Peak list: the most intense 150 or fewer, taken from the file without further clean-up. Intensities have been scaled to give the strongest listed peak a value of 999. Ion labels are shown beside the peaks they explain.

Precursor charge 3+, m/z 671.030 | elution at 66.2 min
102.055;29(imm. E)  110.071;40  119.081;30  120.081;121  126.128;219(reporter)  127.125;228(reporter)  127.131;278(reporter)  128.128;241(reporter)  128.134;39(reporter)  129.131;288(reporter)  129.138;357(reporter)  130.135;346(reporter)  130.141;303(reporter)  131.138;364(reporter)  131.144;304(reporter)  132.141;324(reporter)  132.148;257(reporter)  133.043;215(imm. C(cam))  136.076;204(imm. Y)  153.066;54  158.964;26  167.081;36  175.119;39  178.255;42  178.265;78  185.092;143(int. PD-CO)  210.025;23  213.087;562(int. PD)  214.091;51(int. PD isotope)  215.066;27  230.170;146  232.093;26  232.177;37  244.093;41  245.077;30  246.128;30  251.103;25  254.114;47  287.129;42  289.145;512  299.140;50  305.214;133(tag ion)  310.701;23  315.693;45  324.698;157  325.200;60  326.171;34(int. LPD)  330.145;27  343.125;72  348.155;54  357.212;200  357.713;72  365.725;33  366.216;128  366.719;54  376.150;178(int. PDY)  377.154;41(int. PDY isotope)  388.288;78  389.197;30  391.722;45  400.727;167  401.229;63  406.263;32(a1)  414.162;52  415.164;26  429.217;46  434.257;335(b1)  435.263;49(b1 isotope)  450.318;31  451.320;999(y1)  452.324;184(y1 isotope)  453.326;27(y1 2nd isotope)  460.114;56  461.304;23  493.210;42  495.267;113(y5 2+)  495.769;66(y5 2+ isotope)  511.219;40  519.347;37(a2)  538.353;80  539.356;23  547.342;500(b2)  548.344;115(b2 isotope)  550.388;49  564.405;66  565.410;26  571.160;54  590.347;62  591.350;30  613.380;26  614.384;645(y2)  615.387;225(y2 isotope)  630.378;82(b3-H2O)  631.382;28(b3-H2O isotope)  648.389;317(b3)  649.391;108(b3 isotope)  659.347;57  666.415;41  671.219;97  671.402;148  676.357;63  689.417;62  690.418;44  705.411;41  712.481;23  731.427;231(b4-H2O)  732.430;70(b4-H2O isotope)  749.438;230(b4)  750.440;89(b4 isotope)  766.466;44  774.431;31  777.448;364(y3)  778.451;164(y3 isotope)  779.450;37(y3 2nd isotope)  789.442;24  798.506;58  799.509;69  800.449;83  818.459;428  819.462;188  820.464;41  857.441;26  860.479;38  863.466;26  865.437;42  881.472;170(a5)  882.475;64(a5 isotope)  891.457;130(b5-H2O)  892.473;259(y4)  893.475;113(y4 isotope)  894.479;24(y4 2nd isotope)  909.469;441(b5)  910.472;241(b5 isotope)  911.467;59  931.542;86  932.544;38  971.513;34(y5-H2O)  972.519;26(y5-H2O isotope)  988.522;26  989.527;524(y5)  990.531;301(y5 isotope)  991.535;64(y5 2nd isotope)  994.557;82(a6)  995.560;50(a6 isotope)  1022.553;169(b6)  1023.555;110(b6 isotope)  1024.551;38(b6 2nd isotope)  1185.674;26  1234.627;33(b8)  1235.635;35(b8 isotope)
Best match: [TMTpro]-EITTC[Carbamidomethyl]LPDYYK[TMTpro] (confident, 99%)
Modifications: a TMTpro tag on the N-terminus, carbamidomethylation on C5 and a TMTpro tag on K11 | Molecular formula: C79[13C]14H145N15[15N]4O27S | Theoretical neutral mass: 2010.0629 Da | Protein match: Probable leucine--tRNA ligase, mitochondrial (Lars2, Q8VDC0) | Position in protein: 172-182 | Species: Mus musculus | Neutral mass: 2010.068 Da | Stretches of unproven order: none

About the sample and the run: Sample from Mus musculus. Proteolysis was carried out with trypsin. Fragmentation by HCD; spectra measured on Orbitrap Fusion Lumos.